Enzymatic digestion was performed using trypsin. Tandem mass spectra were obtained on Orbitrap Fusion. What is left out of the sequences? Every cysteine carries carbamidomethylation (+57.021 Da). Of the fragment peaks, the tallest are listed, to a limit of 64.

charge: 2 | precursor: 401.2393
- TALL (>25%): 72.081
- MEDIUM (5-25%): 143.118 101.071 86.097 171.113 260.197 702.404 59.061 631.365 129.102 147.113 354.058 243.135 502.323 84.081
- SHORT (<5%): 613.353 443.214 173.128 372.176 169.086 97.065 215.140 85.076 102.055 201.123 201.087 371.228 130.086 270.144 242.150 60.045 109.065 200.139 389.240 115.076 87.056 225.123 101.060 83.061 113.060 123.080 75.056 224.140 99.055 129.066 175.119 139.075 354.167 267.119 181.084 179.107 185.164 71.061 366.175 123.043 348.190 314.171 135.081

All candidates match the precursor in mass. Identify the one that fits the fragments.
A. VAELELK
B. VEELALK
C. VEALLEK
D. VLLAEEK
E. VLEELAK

Pick A, VAELELK.

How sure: 0.99
Ion assignments: Imm-V = 72.081, a2 = 143.118, Imm-L/I = 86.097, b2 = 171.113, y2 = 260.197, y6 = 702.404, y5 = 631.365, y1-H2O = 129.102, y1 = 147.113, int. EL = 243.135, y4 = 502.323, Imm-K-NH3 = 84.081, y5-H2O = 613.353, int. AELE = 443.214, int. ELE = 372.176, int. EL-CO = 215.140, Imm-E = 102.055, int. AE = 201.087, y3-H2O = 371.228, y1-NH3 = 130.086, y3 = 389.240, int. EL-H2O = 225.123, int. ELE-H2O = 354.167, int. AEL = 314.171